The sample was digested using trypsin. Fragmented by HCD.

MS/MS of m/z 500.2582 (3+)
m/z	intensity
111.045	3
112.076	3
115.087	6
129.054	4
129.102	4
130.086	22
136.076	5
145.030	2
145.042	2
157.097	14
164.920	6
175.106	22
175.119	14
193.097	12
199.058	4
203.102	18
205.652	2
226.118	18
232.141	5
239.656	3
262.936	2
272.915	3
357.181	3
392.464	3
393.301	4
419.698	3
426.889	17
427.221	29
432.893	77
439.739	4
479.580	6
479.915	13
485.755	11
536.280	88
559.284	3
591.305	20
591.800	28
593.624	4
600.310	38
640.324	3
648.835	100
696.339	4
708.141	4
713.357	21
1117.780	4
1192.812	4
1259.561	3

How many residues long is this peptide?
It contains 14 residues.

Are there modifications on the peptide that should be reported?
No modification to report.

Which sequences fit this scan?
TTPQTTRPGPGTER
Reliability: 99%

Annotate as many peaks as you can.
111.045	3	?
112.076	3	?
115.087	6	?
129.054	4	?
129.102	4	?
130.086	22	?
136.076	5	?
145.030	2	?
145.042	2	?
157.097	14	?
164.920	6	?
175.106	22	a2
175.119	14	y1
193.097	12	?
199.058	4	?
203.102	18	b2
205.652	2	?
226.118	18	internal-PQ
232.141	5	?
239.656	3	?
262.936	2	?
272.915	3	?
357.181	3	y7²⁺
392.464	3	?
393.301	4	?
419.698	3	?
426.889	17	?
427.221	29	?
432.893	77	y12³⁺
439.739	4	?
479.580	6	?
479.915	13	?
485.755	11	y9²⁺
536.280	88	y10²⁺
559.284	3	y5
591.305	20	y11-H2O²⁺
591.800	28	y11-NH3²⁺
593.624	4	?
600.310	38	y11²⁺
640.324	3	y12-NH3²⁺
648.835	100	y12²⁺
696.339	4	?
708.141	4	?
713.357	21	y7
1117.780	4	?
1192.812	4	?
1259.561	3	?